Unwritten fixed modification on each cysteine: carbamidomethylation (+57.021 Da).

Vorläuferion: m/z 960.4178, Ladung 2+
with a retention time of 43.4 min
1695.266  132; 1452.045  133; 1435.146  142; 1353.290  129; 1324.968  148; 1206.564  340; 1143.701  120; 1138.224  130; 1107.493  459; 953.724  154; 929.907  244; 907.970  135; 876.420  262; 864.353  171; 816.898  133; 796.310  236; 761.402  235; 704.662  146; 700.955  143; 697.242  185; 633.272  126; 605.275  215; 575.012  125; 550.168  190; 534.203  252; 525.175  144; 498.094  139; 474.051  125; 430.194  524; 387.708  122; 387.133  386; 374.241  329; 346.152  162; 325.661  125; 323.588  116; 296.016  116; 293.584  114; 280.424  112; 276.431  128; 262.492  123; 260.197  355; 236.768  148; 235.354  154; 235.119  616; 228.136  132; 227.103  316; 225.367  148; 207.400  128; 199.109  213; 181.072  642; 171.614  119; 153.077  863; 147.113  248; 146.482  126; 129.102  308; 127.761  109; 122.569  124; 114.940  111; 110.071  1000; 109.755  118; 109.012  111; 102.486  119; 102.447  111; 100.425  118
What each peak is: 110.071 imm(H), 129.102 y1-H2O, 147.113 y1, 153.077 a1, 181.072 b1, 260.197 y2, 374.241 y3, 387.133 internal-PEC, 534.203 internal-PECF, 633.272 internal-PECFV, 761.402 y6, 876.420 y7, 1107.493 y9, 1206.564 y10
Best hit: [Carbamyl]-HPECFVCADCNLNLK
Probability: 0.99
Theoretical neutral mass: 1918.8124 Da
Source protein: PDZ and LIM domain protein 3 (PDLIM3, Q53GG5)
Protein positions: 314-328
Organism: Homo sapiens
Observed mass: 1918.821 Da
Residues whose order the peaks leave open: P2-F5, C7-A8, C10-L12

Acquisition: organism=Homo sapiens. Sample conditions: clinical group: histologically normal; time: adult; material: esophagus; extract: basic reversed-phase peptide fractionation; method: basic reversed-phase fractionation, LTQ Orbitrap Velos; fraction: 05. The sample was digested using trypsin. The fragmentation method was HCD.